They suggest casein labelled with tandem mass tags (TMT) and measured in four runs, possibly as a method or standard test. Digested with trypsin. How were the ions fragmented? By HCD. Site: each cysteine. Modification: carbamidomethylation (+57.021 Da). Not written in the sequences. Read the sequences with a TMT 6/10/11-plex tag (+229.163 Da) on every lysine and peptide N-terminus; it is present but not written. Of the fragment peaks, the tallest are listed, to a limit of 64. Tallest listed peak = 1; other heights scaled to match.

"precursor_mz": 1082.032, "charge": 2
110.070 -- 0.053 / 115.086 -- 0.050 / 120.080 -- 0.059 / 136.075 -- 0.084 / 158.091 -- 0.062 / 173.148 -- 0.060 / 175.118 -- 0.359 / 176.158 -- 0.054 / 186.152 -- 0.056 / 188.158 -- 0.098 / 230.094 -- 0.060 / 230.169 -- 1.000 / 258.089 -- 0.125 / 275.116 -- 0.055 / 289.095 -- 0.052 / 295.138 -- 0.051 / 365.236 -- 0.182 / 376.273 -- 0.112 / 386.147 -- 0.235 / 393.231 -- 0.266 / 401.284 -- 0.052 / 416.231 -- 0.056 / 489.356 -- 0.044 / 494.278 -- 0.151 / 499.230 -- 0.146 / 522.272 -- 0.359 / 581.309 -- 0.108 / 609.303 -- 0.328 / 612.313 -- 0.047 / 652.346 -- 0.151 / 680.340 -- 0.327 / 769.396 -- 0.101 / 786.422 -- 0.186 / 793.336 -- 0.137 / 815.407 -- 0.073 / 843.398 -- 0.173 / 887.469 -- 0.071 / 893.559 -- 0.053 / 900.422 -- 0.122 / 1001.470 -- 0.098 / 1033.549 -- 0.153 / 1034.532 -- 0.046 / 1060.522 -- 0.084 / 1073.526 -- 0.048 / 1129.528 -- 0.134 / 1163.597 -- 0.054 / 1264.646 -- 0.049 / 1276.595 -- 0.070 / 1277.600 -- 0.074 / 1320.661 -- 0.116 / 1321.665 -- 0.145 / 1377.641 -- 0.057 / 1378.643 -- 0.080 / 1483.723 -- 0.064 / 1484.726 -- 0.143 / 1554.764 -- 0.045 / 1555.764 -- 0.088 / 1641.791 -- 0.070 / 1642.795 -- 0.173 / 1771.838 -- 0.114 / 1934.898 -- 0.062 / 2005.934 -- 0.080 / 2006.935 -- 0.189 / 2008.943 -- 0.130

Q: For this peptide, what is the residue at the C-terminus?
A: Arginine (R)

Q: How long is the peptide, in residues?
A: Length: 16 residues.

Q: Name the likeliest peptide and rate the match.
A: YESAYGTQFTPCQLLR
Estimated confidence: 99%

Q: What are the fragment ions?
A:
| m/z | ion |
|---|---|
| 230.169 | tag ion |
| 522.272 | b2 |
| 175.118 | y1 |
| 609.303 | b3 |
| 680.340 | b4 |
| 393.231 | b1 |
| 386.147 | internal PCQ |
| 786.422 | y6 |
| 365.236 | a1 |
| 843.398 | b5 |
| 494.278 | a2 |
| 652.346 | a4 |
| 499.230 | internal PCQL |
| 1321.665 | y11 M+1 |
| 1129.528 | b8 |
| 258.089 | internal PC |
| 900.422 | b6 |
| 1320.661 | y11 |
| 581.309 | a3 |
| 769.396 | y6-NH3 |
| 1001.470 | b7 |
| 136.075 | Y immonium |
| 1378.643 | b10 M+1 |
| 1277.600 | b9 M+1 |
| 815.407 | a5 |
| 887.469 | y7 |
| 1641.791 | y14 |
| 1276.595 | b9 |
| 1483.723 | y12 |
| 158.091 | y1-NH3 |
| 230.094 | internal PC-CO |
| 120.080 | F immonium |
| 1377.641 | b10 |
| 401.284 | y3 |
| 289.095 | internal CQ |
| 1073.526 | p-NH3^2 |
| 612.313 | internal PCQLL |
| 1034.532 | y8 |
| 1554.764 | y13 |

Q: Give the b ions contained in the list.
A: b1, b2, b3, b4, b5, b6, b7, b8, b9 and b10.

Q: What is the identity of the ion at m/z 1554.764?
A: Identity of m/z 1554.764: y13 - the last 13 residues (AYGTQFTPCQLLR), charge 1+.

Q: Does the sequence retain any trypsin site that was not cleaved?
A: Count: 0.